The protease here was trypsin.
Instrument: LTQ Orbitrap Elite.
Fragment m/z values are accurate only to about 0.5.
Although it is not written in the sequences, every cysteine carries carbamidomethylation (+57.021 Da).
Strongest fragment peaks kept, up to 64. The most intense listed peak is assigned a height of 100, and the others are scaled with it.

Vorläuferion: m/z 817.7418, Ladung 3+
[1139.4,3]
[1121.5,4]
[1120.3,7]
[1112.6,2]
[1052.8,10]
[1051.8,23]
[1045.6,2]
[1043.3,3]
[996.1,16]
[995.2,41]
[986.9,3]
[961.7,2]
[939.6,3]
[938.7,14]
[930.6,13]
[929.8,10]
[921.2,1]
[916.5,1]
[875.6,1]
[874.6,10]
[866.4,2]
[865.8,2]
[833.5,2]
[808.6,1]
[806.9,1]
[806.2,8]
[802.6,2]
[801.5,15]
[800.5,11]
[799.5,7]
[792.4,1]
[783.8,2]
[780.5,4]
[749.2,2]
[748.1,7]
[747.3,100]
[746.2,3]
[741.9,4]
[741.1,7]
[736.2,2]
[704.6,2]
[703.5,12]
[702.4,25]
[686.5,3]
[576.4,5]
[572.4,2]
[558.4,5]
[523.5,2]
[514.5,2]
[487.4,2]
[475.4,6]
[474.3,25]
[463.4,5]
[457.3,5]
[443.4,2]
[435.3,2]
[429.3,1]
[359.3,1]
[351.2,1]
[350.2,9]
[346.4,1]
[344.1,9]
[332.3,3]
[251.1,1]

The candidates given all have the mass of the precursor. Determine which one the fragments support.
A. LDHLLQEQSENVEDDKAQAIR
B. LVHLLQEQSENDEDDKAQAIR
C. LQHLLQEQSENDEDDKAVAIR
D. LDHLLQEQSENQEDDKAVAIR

Choice B, LVHLLQEQSENDEDDKAQAIR.

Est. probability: 0.99
Fragment annotation: y19+++ 747.3, y17++ 995.2, y12++ 702.4, y18++ 1051.8, y7 801.5, y16++ or b16-H2O++ 938.7, y15++ or b15-H2O++ 874.6, y16-H2O++ or y16-NH3++ 929.8, b3 350.2, y6++ or b6-H2O++ 344.1, y19++ 1120.3, b4 463.4, b5 576.4, y13++ 746.2, b3-H2O 332.3, b20++ 1139.4, y7 iso1 802.6, b8 961.7, b3 iso1 351.2